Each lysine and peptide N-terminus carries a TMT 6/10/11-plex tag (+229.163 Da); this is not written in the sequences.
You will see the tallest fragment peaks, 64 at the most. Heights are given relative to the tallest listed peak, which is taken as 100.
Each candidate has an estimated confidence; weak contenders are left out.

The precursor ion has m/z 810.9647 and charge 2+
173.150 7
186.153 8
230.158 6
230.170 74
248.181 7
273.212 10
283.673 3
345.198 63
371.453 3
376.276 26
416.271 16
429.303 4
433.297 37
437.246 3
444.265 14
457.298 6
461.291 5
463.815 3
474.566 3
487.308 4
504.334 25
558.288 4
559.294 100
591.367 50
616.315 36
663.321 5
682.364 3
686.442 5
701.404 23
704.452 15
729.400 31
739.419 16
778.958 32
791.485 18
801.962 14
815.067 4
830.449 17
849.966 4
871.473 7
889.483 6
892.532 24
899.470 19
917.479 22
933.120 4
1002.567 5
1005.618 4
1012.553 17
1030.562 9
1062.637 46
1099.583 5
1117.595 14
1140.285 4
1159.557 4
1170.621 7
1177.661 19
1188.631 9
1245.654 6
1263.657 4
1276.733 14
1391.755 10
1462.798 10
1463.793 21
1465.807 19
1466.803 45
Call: DVDGLTSISAGK
Certainty: 99%
Modifications: only the fixed ones
Chemical formula: C64[13C]8H123N15[15N]2O24
Theoretical neutral mass: 1619.9136 Da
Precursor error: +0.8 ppm
Matched intensity: 75%
Backbone bonds with an ion: 11 of 11
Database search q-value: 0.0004
Protein match: C-1-tetrahydrofolate synthase, cytoplasmic (MTHFD1, A0A8C0QKM5)
Position in protein: 193-204
Species: Canis lupus
Neutral mass: 1619.915 Da
Stretches of unproven order: none
Peak annotations: 376.276 y1; 433.297 y2; 504.334 y3; 591.367 y4; 704.452 y5; 791.485 y6; 892.532 y7; 1005.618 y8; 1062.637 y9; 1177.661 y10; 1276.733 y11; 345.198 b1; 444.265 b2; 559.294 b3; 616.315 b4; 729.400 b5; 830.449 b6; 917.479 b7; 1030.562 b8; 1117.595 b9; 1188.631 b10; 1245.654 b11; 487.308 y3-NH3; 686.442 y5-H2O; 899.470 b7-H2O; 1012.553 b8-H2O; 1099.583 b9-H2O; 1170.621 b10-H2O; 416.271 a2; 701.404 a5; 889.483 a7; 1002.567 a8; 801.962 parent-H2O++; 230.170 intact tag

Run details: The biological material was derived from Canis lupus familiaris. Sample conditions: strain: MDCK-II. Digest: trypsin. The peptides were measured on Orbitrap Fusion Lumos.